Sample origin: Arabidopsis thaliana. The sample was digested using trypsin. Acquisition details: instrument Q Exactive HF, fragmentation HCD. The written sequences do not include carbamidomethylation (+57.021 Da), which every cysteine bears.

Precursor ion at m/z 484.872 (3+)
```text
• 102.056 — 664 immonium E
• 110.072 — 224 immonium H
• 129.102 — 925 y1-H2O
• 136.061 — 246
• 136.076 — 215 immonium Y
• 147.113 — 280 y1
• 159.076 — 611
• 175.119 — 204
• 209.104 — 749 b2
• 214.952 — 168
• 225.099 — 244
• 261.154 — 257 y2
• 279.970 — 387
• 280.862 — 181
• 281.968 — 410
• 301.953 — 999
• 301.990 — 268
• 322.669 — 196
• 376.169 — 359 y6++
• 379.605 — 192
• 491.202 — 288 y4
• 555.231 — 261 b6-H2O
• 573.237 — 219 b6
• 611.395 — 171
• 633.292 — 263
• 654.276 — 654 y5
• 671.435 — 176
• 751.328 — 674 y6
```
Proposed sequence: AHGYGSEPYDDNK, probability 0.99
Mods: none
Theoretical neutral mass: 1451.5953 Da
Matched intensity: 55%
Bond coverage: 7 of 12
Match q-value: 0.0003
Measured neutral mass: 1451.594 Da